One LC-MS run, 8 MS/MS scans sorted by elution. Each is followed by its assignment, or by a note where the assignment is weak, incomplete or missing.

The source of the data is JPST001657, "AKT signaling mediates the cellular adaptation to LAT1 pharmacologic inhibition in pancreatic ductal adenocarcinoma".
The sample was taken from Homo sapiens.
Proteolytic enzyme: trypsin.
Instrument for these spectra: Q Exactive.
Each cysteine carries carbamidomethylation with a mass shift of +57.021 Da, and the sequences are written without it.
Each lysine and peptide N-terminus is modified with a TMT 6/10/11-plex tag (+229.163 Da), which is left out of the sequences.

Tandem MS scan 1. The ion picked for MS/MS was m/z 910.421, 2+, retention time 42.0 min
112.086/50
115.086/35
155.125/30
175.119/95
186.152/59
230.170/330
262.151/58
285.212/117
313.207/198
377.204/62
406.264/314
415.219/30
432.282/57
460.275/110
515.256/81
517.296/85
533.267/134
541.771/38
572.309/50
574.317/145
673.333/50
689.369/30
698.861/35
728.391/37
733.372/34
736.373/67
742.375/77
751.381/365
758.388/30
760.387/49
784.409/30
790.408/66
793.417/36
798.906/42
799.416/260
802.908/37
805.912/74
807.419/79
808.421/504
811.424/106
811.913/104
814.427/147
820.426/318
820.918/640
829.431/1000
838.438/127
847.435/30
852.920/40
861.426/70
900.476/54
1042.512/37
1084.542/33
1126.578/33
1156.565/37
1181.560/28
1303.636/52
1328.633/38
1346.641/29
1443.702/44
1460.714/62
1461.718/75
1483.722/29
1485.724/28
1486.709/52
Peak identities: 829.431 (y8-H3PO4), 230.170 (whole tag), 574.317 (b4-CH4SO), 533.267 (y5), 460.275 (b2-CH4SO), 175.119 (y1), 517.296 (b3-CH4SO), 515.256 (y5-H2O), 1461.718 (b13-H3PO4 13C), 861.426 (precursor-H3PO4++), 377.204 (b1), 1460.714 (b13-H3PO4), 262.151 (y2), 900.476 (b8-CH4SO), 112.086 (immonium R-NH3), 673.333 (y14-H3PO4++), 728.391 (b6-CH4SO), 1084.542 (y11-H3PO4), 415.219 (y8-H3PO4++), 758.388 (y7-H3PO4), 689.369 (y6)
Best hit: M[Oxidation]FGGPGTAS[Phospho]RPSSSR
Assignment confidence: likely
Other possibilities: M[Oxidation]FGGPGT[Phospho]ASRPSSSR - long shot
The site of the modification is ambiguous.

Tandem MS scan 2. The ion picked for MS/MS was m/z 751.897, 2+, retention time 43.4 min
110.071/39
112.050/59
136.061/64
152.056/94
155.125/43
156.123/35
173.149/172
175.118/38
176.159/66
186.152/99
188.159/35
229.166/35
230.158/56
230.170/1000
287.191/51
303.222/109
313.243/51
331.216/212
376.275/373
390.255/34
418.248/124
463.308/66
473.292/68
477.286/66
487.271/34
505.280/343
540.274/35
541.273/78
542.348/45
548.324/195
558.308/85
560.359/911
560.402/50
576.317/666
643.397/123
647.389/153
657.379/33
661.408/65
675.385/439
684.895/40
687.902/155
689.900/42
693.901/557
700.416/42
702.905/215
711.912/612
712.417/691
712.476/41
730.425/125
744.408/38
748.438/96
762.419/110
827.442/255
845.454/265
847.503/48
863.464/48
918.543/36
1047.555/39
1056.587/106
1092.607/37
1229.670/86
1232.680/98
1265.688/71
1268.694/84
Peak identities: 230.170 (whole tag), 560.359 (y3), 576.317 (b4), 675.385 (b5), 376.275 (y1), 505.280 (b3), 845.454 (b7-H3PO4), 702.905 (precursor-H3PO4++), 331.216 (b1), 548.324 (a4), 647.389 (a5), 730.425 (y5-H3PO4), 418.248 (b2), 643.397 (y4-H3PO4), 762.419 (b6), 303.222 (a1), 558.308 (b4-H2O), 477.286 (a3), 463.308 (y2), 542.348 (y3-H2O), 744.408 (b6-H2O), 390.255 (a2), 487.271 (b3-H2O), 657.379 (b5-H2O)
Best hit: TSSAVST[Phospho]PSK
Assignment confidence: near certain

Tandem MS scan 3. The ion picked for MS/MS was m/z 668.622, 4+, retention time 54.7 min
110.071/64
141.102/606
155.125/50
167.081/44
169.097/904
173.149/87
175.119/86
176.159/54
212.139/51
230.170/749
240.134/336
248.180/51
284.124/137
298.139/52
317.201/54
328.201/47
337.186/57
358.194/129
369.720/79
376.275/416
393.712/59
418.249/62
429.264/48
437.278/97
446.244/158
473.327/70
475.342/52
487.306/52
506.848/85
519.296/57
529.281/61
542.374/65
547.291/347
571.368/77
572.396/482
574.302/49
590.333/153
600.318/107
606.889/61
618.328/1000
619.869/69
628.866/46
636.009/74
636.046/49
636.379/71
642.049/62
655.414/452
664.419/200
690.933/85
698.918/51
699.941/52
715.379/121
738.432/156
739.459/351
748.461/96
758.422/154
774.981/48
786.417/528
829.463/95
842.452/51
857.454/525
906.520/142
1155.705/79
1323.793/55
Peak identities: 618.328 (b4), 169.097 (AP internal), 230.170 (whole tag), 141.102 (AP-CO internal), 786.417 (b6), 857.454 (b7), 572.396 (y3), 655.414 (y8-H3PO4++), 376.275 (y1), 739.459 (y10-H3PO4++), 547.291 (b3), 240.134 (APA internal), 446.244 (b2), 758.422 (a6), 590.333 (a4), 715.379 (b5), 600.318 (b4-H2O), 829.463 (a7), 506.848 (y5-H3PO4++), 690.933 (y9-H3PO4++), 571.368 (y6-H3PO4++), 418.249 (a2), 529.281 (b3-H2O), 606.889 (y7-H3PO4++), 337.186 (PAAP internal), 519.296 (a3), 317.201 (b1), 487.306 (EK internal), 298.139 (PAE internal), 475.342 (y2), 774.981 (y11-H3PO4++)
Best hit: SETAPAAPAAPAPAEKT[Phospho]PVK
Assignment confidence: near certain

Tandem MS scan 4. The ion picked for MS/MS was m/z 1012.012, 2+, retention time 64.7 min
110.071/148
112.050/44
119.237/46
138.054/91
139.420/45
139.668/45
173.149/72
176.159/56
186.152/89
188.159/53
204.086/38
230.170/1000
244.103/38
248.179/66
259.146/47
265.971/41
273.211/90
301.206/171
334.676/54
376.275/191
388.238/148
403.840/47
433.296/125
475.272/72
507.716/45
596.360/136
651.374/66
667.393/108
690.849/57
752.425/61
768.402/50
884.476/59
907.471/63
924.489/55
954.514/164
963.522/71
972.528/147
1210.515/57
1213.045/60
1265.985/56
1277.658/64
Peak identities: 230.170 (whole tag), 376.275 (y1), 301.206 (b1), 388.238 (b2), 596.360 (y3), 433.296 (y2), 667.393 (y4), 273.211 (a1), 475.272 (b3), 907.471 (y6-NH3), 924.489 (y6)
Best hit: ASSS[Phospho]SGTIVQEAYGK
Assignment confidence: toss-up
Other possibilities: ASSSS[Phospho]GTIVQEAYGK - long shot; ASSSSGT[Phospho]IVQEAYGK - long shot
The site of the modification is ambiguous.

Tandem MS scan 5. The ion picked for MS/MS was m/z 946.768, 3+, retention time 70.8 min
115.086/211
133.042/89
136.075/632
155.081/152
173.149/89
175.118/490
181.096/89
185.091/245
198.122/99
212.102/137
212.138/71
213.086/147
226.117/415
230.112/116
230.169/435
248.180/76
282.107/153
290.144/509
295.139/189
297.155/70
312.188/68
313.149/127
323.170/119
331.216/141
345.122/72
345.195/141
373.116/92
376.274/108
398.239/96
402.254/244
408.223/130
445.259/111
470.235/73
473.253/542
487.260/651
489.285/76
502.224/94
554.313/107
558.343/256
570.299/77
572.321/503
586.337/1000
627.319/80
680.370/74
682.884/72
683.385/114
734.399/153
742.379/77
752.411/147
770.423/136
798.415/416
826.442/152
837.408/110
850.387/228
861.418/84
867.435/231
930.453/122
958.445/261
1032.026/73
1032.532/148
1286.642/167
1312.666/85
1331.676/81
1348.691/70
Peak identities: 586.337 (b3), 487.260 (y5), 136.075 (immonium Y), 473.253 (b2), 175.118 (y1), 230.169 (whole tag), 798.415 (b5), 958.445 (b6), 558.343 (a3), 185.091 (PD-CO internal), 850.387 (y17-H2O++), 155.081 (PG internal), 213.086 (PD internal), 345.195 (b1), 212.102 (PGG internal), 770.423 (a5), 313.149 (TPGG internal), 930.453 (a6), 683.385 (b4), 445.259 (a2), 373.116 (PDC internal), 133.042 (immonium C(cam)), 742.379 (y8-H3PO4), 570.299 (y6-H3PO4), 470.235 (y5-NH3)
Best hit: DQLPDCYSTTPGGTLYATT[Phospho]PGGTR
Assignment confidence: likely

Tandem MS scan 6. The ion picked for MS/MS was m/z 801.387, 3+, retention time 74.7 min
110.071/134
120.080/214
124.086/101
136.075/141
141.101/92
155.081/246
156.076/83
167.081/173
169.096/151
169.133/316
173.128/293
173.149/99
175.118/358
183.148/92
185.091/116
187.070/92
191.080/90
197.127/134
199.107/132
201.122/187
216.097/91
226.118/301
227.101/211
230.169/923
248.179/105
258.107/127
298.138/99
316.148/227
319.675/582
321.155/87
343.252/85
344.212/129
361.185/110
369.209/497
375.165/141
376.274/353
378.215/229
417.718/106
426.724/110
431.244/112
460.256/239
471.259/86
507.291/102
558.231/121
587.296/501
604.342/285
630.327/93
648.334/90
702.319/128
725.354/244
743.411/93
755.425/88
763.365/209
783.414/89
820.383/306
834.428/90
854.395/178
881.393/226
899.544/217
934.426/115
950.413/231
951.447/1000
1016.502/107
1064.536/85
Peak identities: 951.447 (y8), 230.169 (whole tag), 587.296 (b4-H3PO4), 175.118 (y1), 725.354 (y6), 950.413 (b7-H2O), 316.148 (SLD internal), 881.393 (b6), 854.395 (y7), 136.075 (immonium Y), 344.212 (b1), 258.107 (DAA internal), 934.426 (y8-NH3), 431.244 (b2), 298.138 (SLD-H2O internal), 783.414 (b6-H3PO4), 321.155 (y2-NH3), 1064.536 (y9)
Best hit: NSSS[Phospho]PVSLDAALPESSNVYR
Assignment confidence: toss-up
Other possibilities: NSS[Phospho]SPVSLDAALPESSNVYR - long shot
The site of the modification is ambiguous.

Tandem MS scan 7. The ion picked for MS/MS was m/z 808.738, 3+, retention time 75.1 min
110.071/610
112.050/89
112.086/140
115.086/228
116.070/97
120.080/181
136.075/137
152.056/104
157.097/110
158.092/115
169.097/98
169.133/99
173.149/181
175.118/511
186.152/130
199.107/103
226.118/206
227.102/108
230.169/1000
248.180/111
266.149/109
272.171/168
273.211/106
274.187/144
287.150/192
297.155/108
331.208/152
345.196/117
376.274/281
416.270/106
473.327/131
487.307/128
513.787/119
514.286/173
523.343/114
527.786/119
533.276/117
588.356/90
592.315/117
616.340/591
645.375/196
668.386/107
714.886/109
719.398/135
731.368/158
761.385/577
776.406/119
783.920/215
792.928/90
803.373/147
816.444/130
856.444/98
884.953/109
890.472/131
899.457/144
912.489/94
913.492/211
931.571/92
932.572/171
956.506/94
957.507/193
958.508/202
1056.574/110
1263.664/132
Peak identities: 230.169 (whole tag), 616.340 (y6), 761.385 (b5), 175.118 (y1), 120.080 (immonium F), 331.208 (y3), 274.187 (y2), 112.086 (immonium R-NH3), 533.276 (b3), 345.196 (b1), 158.092 (y1-NH3), 714.886 (b11-H3PO4++)
Best hit: DTSLDFRPVVS[Phospho]PANGVEGVR
Assignment confidence: very likely

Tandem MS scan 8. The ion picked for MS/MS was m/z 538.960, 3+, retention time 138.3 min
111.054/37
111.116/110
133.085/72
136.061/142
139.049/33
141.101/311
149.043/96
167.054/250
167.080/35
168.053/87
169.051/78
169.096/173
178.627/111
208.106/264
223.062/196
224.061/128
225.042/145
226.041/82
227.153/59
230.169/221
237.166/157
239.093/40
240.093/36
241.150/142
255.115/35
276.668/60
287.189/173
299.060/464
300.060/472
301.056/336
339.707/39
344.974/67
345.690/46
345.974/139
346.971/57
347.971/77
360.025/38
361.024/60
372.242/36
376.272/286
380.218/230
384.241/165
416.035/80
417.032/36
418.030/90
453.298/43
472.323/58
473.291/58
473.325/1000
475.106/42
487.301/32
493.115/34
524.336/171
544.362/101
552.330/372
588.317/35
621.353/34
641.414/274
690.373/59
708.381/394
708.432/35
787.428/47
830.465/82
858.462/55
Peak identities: 473.325 (y2), 708.381 (b6-H3PO4), 552.330 (b4), 376.272 (y1), 641.414 (y4), 230.169 (whole tag), 287.189 (b1), 524.336 (a4), 384.241 (b2), 237.166 (y2++), 544.362 (y3), 453.298 (a3), 621.353 (b5-H2O)
Best hit: GPPASS[Phospho]PAPAPK
Assignment confidence: very likely
Other possibilities: GPPAS[Phospho]SPAPAPK - long shot
The site of the modification is ambiguous.